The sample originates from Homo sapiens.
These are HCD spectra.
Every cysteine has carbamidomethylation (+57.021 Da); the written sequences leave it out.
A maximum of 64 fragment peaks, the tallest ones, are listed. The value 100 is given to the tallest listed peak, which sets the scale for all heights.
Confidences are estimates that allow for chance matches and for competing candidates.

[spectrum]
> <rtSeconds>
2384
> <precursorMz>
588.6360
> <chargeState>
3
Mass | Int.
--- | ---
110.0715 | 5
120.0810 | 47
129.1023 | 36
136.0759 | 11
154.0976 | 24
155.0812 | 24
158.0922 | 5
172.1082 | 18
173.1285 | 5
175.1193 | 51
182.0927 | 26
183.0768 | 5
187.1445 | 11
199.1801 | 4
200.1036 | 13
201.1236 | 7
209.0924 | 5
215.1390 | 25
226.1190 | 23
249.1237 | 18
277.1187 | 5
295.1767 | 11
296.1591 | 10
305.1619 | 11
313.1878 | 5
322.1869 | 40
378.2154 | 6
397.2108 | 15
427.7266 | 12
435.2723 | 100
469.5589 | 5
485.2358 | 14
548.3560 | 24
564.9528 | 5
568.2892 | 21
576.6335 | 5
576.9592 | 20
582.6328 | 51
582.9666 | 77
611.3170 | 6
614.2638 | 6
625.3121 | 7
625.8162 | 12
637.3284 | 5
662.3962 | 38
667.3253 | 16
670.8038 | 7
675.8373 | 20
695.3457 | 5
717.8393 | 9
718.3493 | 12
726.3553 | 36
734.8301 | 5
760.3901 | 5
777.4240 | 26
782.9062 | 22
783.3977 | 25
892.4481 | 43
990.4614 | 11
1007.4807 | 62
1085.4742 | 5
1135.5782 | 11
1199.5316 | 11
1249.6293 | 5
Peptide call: QALTTNKDDDNILFR (confidence 0.99)
Mods: none; Formula: C75H122N22O27; Theoretical neutral mass: 1762.8850 Da; Precursor error: +0.7 ppm; Share of listed intensity explained: 77%; Cleavages seen: 13 of 14; Protein match: Interleukin-6 receptor subunit alpha (IL6R, P08887); Taxon: Homo sapiens; Precursor neutral mass: 1762.886 Da
Explained peaks: 175.1193 [y1], 322.1869 [y2], 435.2723 [y3], 548.3560 [y4], 662.3962 [y5], 777.4240 [y6], 892.4481 [y7], 1007.4807 [y8], 1135.5782 [y9], 568.2892 [y9^2], 1249.6293 [y10], 625.3121 [y10^2], 675.8373 [y11^2], 726.3553 [y12^2], 782.9062 [y13^2], 200.1036 [b2], 313.1878 [b3], 158.0922 [y1-17], 305.1619 [y2-17], 760.3901 [y6-17], 990.4614 [y8-17], 667.3253 [y11-17^2], 717.8393 [y12-17^2], 182.0927 [b2-18], 183.0768 [b2-17], 295.1767 [b3-18], 296.1591 [b3-17], 397.2108 [b4-17], 611.3170 [b6-18], 427.7266 [b8-18^2], 485.2358 [b9-18^2], 1085.4742 [b10-17], 1199.5316 [b11-17], 172.1082 [a2], 582.6328 [parent-18^3], 582.9666 [parent-17^3], 187.1445 [internal-LT-28], 215.1390 [internal-LT], 120.0810 [immonium F]